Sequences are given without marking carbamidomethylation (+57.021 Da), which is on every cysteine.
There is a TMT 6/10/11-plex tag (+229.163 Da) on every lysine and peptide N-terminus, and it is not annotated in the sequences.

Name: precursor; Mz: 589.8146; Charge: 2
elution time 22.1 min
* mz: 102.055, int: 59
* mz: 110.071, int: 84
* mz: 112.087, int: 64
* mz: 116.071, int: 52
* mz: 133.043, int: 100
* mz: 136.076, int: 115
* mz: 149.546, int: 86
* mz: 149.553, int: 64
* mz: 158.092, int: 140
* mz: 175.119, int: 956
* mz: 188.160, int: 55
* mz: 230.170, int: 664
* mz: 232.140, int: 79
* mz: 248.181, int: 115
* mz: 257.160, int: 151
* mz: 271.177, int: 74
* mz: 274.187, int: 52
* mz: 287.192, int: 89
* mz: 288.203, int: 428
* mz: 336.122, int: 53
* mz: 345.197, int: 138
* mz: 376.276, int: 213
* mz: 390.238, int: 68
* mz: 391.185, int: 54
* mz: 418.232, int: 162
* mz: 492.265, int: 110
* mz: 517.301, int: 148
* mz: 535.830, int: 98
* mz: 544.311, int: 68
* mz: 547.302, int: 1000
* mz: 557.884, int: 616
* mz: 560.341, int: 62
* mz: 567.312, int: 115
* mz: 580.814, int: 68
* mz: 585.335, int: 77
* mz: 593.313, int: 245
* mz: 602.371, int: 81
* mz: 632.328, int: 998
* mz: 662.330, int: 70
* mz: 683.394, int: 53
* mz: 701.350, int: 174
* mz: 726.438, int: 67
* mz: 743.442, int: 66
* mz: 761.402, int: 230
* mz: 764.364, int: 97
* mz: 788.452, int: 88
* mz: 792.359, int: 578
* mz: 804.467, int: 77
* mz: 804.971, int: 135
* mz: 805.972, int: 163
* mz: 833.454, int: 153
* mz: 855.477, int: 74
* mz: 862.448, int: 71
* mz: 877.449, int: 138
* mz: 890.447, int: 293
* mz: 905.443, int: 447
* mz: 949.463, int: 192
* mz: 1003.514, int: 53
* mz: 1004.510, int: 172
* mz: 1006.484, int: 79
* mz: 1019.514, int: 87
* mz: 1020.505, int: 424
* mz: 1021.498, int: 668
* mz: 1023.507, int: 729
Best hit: GMVDCLVR
Match probability: 0.99
Modified residues: only the fixed ones | Elemental formula: C46[13C]4H88N13[15N]O14S2 | Calculated mass: 1177.6150 Da | Precursor error: -0.3 ppm | Explained intensity: 48% | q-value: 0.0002 | Organism: Homo sapiens | Measured neutral mass: 1177.615 Da | Order not shown by the fragments: none
Fragment annotation:
- y1, 175.119
- y2, 274.187
- y4, 547.302
- y5, 662.330
- y6, 761.402
- b1, 287.192
- b2, 418.232
- b3, 517.301
- b4, 632.328
- b5, 792.359
- b6, 905.443
- b7, 1004.510
- y1-17, 158.092
- y2-17, 257.160
- a2, 390.238
- a5, 764.364
- a6, 877.449
- parent-18^2, 580.814
- imm(R-17), 112.087
- imm(C(cam)), 133.043
- cleaved tag, 230.170
Likely co-fragmented peptide: DFTPAELR, 2+, precursor 589.32. Ions: y2 288.203, b2 492.265, y5 585.335, b3 593.313, y7 833.454, b6 890.447

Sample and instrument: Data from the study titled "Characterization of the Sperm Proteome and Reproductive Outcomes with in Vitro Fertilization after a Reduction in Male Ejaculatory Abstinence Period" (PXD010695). organism=Homo sapiens. Sample conditions: material: sperm from semen; clinical group: normal. Proteolysis: trypsin. Fragmentation: HCD; instrument: Orbitrap Fusion.